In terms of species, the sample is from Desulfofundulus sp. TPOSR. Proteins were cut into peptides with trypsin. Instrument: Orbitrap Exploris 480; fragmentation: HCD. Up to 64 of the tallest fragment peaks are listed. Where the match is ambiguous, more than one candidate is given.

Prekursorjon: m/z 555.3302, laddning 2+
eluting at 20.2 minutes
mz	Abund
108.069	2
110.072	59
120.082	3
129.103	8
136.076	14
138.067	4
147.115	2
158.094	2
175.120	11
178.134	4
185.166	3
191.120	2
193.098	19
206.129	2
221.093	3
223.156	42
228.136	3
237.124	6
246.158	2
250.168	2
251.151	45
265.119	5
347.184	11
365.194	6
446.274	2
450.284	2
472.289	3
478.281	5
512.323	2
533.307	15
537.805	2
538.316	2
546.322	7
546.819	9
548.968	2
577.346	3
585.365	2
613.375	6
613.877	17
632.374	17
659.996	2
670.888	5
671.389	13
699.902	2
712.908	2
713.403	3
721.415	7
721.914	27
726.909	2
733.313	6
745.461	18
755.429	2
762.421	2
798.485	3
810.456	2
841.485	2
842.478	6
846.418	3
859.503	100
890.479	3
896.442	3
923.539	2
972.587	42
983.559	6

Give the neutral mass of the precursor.
The neutral mass is 1108.646 Da, from (m/z − 1.00728) × 2.

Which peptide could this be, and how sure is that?
1. HLNLVSSIAR [99%]

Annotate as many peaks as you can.
immonium H at 110.07, y1-NH3 at 158.09, y1 at 175.12, a2 at 223.16, internal LN at 228.14, y2 at 246.16, b2 at 251.15, b3-H2O at 347.18, b3 at 365.19, y4 at 446.27, a4 at 450.28, b4 at 478.28, y5 at 533.31, precursor-H2O²⁺ at 546.32, precursor-NH3²⁺ at 546.82, b5 at 577.35, y6 at 632.37, y7 at 745.46, y8-H2O at 841.49, y8-NH3 at 842.48, y8 at 859.50, y9 at 972.59